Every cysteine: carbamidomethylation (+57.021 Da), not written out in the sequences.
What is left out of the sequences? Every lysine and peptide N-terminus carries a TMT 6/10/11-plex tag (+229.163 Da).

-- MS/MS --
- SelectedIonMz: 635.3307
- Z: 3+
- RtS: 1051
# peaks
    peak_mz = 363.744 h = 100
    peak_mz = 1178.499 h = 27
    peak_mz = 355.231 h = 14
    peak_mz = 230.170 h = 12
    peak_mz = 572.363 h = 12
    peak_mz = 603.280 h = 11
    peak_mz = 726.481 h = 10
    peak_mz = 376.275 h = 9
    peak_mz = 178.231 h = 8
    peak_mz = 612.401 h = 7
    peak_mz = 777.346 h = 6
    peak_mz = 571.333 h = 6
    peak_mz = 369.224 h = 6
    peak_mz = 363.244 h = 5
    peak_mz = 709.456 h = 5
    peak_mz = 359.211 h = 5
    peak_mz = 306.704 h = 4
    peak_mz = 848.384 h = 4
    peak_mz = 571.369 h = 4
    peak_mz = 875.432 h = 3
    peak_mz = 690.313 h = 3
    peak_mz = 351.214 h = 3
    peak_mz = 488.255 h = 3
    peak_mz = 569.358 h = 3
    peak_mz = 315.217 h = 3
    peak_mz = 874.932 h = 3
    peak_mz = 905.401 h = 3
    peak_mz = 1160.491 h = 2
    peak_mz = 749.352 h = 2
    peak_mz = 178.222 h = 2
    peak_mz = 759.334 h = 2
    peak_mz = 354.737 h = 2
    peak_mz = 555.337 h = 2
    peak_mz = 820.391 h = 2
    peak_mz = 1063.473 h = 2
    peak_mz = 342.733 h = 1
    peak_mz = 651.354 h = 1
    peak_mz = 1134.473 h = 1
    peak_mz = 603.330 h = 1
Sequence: EEDSSAGTGDPPRK
Confidence in the match: confident, 99%
Elemental formula: C73[13C]8H132N20[15N]2O30
Theoretical neutral mass: 1902.9689 Da
Precursor mass error: +0.7 ppm
Backbone bonds with an ion: 11 of 13
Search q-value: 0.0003
Precursor neutral mass: 1902.970 Da
Residues whose order the peaks leave open: T8-G9, P12-R13
Peak assignments: 363.74 (y4(2+)) | 1178.50 (b10) | 355.23 (y4-17(2+)) | 230.17 (cleaved tag) | 603.28 (b3) | 726.48 (y4) | 376.28 (y1) | 612.40 (y3-17) | 777.35 (b5) | 709.46 (y4-17) | 359.21 (b1) | 306.70 (y3-17(2+)) | 848.38 (b6) | 690.31 (b4) | 351.21 (int. PPR) | 488.26 (b2) | 315.22 (y3(2+)) | 905.40 (b7) | 1160.49 (b10-18) | 749.35 (a5) | 759.33 (b5-18) | 820.39 (a6) | 1063.47 (b9) | 651.35 (y11(2+))

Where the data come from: Origin (species): Rattus norvegicus. Protein cleavage by trypsin. Fragmentation: HCD; instrument: Q Exactive.